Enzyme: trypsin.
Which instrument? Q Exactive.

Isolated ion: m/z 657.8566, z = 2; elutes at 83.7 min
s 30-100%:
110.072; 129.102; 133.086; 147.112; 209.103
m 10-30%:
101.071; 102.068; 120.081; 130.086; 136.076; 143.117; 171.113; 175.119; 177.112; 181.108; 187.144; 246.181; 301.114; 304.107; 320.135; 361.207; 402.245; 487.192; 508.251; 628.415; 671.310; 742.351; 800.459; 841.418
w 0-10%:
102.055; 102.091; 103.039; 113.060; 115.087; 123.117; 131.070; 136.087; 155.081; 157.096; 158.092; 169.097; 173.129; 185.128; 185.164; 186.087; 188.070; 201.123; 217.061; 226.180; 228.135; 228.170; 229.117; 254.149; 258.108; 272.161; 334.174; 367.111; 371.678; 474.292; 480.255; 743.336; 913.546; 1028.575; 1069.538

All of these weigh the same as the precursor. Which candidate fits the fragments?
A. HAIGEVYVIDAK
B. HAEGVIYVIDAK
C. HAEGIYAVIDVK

C = HAEGIYAVIDVK. Matched b and y ions stand at 3 for A, 2 for B and 11 for C.

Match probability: 99%
Peak labels: y1 at 147.112, y2 at 246.181, y3 at 361.207, y4 at 474.292, b2 at 209.103, b5 at 508.251, b6 at 671.310, b7 at 742.351, b7++ at 371.678, b8 at 841.418, b10 at 1069.538, y1-H2O at 129.102, y1-NH3 at 130.086, y2-H2O at 228.170, b3-H2O at 320.135, a2 at 181.108, a5 at 480.255, internal-GI-CO at 143.117, internal-GI at 171.113, internal-ID-CO at 201.123, internal-ID at 229.117, internal-AEG at 258.108, internal-GIY at 334.174, imm. E at 102.055, imm. H at 110.072, imm. Y at 136.076
Probable co-eluting peptide: VGQDLGDLLGLGR, 2+, precursor 656.86. Ions: b2 at 157.096, y1 at 175.119, y4 at 402.245, y6 at 628.415, y8 at 800.459, y9 at 913.546, y10 at 1028.575